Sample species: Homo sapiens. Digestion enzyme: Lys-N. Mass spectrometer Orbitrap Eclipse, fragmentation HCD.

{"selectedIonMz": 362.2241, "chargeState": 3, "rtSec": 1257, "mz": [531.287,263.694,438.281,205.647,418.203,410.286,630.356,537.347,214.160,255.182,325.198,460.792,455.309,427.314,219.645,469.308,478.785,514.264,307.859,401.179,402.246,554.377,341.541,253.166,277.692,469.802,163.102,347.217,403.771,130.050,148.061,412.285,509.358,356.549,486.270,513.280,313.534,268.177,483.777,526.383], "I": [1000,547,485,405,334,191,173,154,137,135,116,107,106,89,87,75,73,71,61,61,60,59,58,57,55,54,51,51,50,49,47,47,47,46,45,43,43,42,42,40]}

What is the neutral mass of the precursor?
The m/z less the proton mass (1.00728), all multiplied by 3, is 1083.650 Da.

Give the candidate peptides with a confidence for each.
KRGLVLRNE (almost certain, 99%)

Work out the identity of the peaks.
531.287 (y4) | 438.281 (b4-NH3) | 418.203 (y3) | 630.356 (y5) | 537.347 (b5-NH3) | 325.198 (b3-NH3) | 460.792 (b8-NH3^2) | 455.309 (b4) | 427.314 (a4) | 219.645 (b4-NH3^2) | 469.308 (b8^2) | 478.785 (y8^2) | 514.264 (y4-NH3) | 401.179 (y3-NH3) | 554.377 (b5) | 277.692 (b5^2) | 163.102 (b3-NH3^2) | 403.771 (b7-NH3^2) | 130.050 (y1-H2O) | 148.061 (y1) | 412.285 (b7^2) | 356.549 (precursor-NH3^3) | 513.280 (y4-H2O) | 268.177 (b2-NH3) | 526.383 (a5)

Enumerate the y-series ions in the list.
y1, y3, y4, y5 and y8.

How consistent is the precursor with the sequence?
Error in ppm: -0.7 (calculated m/z 362.2244).

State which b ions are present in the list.
b4, b5, b7 and b8.

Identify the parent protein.
ATP-dependent 6-phosphofructokinase, muscle type (PFKM, P08237), residues 621 to 629.